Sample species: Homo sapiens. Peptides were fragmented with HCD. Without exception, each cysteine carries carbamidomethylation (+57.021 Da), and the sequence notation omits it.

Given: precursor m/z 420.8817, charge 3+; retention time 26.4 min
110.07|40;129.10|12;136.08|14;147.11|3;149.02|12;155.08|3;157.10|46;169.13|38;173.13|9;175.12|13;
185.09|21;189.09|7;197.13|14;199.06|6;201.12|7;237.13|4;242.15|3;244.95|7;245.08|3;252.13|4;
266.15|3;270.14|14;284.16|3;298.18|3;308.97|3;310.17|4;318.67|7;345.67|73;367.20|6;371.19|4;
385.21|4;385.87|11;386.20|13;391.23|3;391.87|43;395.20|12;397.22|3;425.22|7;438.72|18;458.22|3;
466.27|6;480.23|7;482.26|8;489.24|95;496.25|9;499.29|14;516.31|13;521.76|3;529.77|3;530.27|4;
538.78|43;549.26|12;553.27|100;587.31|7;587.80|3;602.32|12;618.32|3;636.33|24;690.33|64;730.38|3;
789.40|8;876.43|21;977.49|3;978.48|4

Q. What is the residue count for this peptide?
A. Number of residues: 12.

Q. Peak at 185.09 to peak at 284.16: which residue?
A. The two peaks differ by 99.07; this matches valine (V), residue mass 99.07.

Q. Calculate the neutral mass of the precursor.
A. 1259.623 Da = 3 × (m/z − 1.00728).

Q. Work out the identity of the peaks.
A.
y1 +R	175.12
y4 +GTY	496.25
y5 +G	553.27
y6 +H	690.33
y6++	345.67
y7 +V	789.40
y7++	395.20
y8 +S	876.43
y8++	438.72
y9 +T	977.49
y9++	489.24
y10++ +V	538.78
y11++ +P	587.31
y11+++	391.87
b2 +SP	185.09
b3 +V	284.16
b4 +T	385.21
y7-H2O++	386.20
y9-H2O++	480.23
y10-H2O++	529.77
b3-H2O	266.15
b4-H2O	367.20
a2	157.10
int(PV-CO)	169.13
int(VT-CO)	173.13
int(TS)	189.09
int(PV)	197.13
int(VT)	201.12
int(VH)	237.13
int(PVT)	298.18
int(TSVH)	425.22
imm H	110.07
imm Y	136.08
y10-H2O++ iso1	530.27

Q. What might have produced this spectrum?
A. SPVTSVHGGTYR
Match confidence: very strong